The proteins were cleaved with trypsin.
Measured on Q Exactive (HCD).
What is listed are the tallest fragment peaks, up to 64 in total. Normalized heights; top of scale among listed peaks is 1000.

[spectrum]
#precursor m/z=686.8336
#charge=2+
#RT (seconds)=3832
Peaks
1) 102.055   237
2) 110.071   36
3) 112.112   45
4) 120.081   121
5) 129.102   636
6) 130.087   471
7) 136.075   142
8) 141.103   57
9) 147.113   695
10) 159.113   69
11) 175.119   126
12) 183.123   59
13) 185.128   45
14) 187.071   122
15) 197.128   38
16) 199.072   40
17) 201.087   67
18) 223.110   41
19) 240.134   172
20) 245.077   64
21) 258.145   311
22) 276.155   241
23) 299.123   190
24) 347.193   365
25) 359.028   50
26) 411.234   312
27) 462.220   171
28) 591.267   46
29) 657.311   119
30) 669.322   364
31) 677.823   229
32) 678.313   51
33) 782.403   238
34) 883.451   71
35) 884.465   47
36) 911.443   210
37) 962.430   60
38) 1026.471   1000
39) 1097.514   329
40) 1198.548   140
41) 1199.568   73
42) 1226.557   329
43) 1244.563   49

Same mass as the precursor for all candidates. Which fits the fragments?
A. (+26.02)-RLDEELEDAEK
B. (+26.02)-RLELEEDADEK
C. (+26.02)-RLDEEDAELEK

A, namely (+26.02)-RLDEELEDAEK. Matching b and y ions: 14 for A, 7 for B and 8 for C.

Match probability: 0.85
Labelled peaks: 147.11 y(1); 276.16 y(2); 347.19 y(3); 462.22 y(4); 591.27 y(5); 962.43 y(8); 183.12 b(1); 411.23 b(3); 669.32 b(5); 782.40 b(6); 911.44 b(7); 1026.47 b(8); 1097.51 b(9); 1226.56 b(10); 129.10 y(1)-H2O; 130.09 y(1)-NH3; 258.15 y(2)-H2O; 883.45 a(7); 677.82 precursor-H2O++; 678.31 precursor-NH3++; 187.07 int(DA); 201.09 int(AE); 245.08 int(DE); 102.06 imm(E)